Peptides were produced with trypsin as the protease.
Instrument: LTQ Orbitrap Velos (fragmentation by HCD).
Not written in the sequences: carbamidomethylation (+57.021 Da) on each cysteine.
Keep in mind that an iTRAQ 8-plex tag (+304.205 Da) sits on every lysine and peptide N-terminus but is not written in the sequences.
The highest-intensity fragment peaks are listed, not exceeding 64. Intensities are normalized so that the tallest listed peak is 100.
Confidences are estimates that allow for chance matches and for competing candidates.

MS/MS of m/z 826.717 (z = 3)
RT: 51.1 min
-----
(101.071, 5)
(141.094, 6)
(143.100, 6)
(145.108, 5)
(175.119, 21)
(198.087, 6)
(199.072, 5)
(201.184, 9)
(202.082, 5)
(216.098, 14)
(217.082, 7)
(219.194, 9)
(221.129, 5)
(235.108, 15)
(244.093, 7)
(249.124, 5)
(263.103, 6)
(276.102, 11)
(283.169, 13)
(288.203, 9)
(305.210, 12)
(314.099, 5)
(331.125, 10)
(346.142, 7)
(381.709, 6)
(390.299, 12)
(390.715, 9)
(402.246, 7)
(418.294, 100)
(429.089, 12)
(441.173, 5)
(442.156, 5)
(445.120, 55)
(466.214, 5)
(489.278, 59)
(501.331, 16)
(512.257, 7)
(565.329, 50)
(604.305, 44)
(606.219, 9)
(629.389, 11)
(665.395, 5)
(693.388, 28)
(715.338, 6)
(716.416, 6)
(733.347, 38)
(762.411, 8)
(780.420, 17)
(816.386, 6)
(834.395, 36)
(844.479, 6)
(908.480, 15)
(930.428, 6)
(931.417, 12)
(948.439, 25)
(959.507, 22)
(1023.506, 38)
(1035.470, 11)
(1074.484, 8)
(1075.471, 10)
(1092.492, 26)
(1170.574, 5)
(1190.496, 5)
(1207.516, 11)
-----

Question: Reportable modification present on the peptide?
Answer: Yes. Modification(s): oxidation on M2.

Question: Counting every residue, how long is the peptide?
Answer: The peptide has 19 residues.

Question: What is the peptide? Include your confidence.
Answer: IM(ox)QSQDFTDGSNTEDSNLR (prob. 99%)

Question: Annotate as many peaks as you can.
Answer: immonium Q (101.071), y1 (175.119), internal QS-H2O (198.087), internal TD-H2O (199.072), internal SN (202.082), internal QS (216.098), internal TD (217.082), internal FT-CO (221.129), internal DF-CO (235.108), internal QD (244.093), internal FT (249.124), internal DF (263.103), internal M(ox)Q (276.102), y2 (288.203), tag ion (305.210), internal SQD (331.125), a1 (390.299), y3 (402.246), b1 (418.294), y8-NH3^2 (466.214), y4 (489.278), b2-CH4SO (501.331), b2 (565.329), y5 (604.305), b3-CH4SO (629.389), a3 (665.395), b3 (693.388), y6-H2O (715.338), b4-CH4SO (716.416), y6 (733.347), b4-H2O (762.411), b4 (780.420), y7-H2O (816.386), y7 (834.395), b5-CH4SO (844.479), b5 (908.480), y8-H2O (930.428), y8-NH3 (931.417), y8 (948.439), b6-CH4SO (959.507), b6 (1023.506), y9 (1035.470), y10-H2O (1074.484), y10-NH3 (1075.471), y10 (1092.492), b7 (1170.574), y11-NH3 (1190.496), y11 (1207.516)

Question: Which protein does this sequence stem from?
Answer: Estrogen-induced osteoclastogenesis regulator 1 (Eeig1, M0RAC2, Rattus norvegicus), residues 357 to 375.

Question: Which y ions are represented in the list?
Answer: y1, y2, y3, y4, y5, y6, y7, y8, y9, y10 and y11.

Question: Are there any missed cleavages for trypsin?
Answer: None were missed.

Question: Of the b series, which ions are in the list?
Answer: b1, b2, b3, b4, b5, b6 and b7.